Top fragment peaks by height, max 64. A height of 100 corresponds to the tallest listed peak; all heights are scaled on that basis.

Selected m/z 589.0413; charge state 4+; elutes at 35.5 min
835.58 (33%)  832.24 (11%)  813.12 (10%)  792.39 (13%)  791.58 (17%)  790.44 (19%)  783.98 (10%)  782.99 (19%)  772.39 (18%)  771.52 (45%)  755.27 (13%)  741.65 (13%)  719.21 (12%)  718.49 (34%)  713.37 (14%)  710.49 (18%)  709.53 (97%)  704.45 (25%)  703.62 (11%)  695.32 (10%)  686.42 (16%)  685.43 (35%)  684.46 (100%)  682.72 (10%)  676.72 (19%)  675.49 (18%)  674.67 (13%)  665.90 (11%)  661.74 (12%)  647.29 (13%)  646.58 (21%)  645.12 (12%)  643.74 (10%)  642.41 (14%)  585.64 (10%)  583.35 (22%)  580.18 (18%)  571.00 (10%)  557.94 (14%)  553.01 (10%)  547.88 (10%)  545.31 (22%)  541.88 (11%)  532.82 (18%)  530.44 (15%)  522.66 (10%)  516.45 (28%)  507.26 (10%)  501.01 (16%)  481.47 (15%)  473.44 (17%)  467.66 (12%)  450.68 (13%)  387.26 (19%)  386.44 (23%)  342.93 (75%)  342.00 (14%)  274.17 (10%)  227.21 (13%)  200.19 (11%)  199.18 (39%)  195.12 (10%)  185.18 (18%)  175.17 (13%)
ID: IIDLHTHSTASDGSM[Oxidation]SPAELVR
Certainty: 98%
Modified residues: oxidation on M15
Matched intensity: 37%
Backbone bonds with an ion: 9 of 21
Precursor neutral mass: 2352.136 Da
What each peak is: 175.17 is y(1), 274.17 is y(2), 516.45 is y(4), 684.46 is y(6), 342.93 is y(6)++, 771.52 is y(7), 719.21 is y(14)++, 227.21 is b(2), 646.58 is b(12)++, 718.49 is b(14)++, 835.58 is b(16)++, 199.18 is a(2), 685.43 is y(6) M+1, 772.39 is y(7) M+1

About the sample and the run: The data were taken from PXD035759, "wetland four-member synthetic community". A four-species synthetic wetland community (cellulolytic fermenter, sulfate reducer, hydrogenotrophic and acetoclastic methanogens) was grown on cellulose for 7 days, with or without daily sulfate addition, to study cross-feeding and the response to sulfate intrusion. Sample conditions: organism: Ruminiclostridium cellulolyticum + Desulfovibrio vulgaris + Methanospirillum hungatei + Methanosaeta concilii; strain: H10 + Hildenborough + JF-1 + GP6; material: cells (quad-culture cell pellet); medium: modified VM medium with 10 g/L cellulose. Digest: trypsin. Fragmentation was carried out by HCD, with LTQ Orbitrap Elite as the instrument. Fragment m/z values are accurate only to about 0.5.